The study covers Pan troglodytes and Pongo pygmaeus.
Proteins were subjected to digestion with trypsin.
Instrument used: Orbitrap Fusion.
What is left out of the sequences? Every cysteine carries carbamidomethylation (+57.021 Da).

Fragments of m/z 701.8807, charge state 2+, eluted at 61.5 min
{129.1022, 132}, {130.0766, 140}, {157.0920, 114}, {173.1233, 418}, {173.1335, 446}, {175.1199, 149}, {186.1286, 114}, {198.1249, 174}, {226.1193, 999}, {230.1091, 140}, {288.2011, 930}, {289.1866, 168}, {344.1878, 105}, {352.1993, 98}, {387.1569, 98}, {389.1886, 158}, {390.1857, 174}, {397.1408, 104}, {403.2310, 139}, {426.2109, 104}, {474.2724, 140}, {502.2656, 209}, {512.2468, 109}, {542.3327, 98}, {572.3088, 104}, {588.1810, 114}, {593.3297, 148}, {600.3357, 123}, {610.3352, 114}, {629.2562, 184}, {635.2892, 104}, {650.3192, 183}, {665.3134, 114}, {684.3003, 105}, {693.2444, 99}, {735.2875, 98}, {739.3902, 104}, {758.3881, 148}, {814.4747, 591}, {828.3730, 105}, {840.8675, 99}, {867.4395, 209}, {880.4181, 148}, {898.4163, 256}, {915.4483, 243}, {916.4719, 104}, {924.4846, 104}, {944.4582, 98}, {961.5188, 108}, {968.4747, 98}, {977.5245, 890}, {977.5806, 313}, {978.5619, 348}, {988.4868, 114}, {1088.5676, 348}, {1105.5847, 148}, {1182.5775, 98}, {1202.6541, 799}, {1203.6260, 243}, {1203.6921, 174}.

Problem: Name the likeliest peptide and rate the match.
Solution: SIPQYLGQLDIR
Match confidence: secure
Lower-ranked matches: none

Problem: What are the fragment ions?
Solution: 175.1199 [y1] | 288.2011 [y2] | 403.2310 [y3] | 814.4747 [y7] | 977.5245 [y8] | 1105.5847 [y9] | 1202.6541 [y10] | 1088.5676 [y9-NH3] | 502.2656 [internal-IPQY]

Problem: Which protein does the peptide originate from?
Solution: ARMC12 isoform 2 (CK820_G0007069, A0A2J8NZ06, Pan troglodytes), residues 4 to 15 (not unique: other genes encoding it, 1).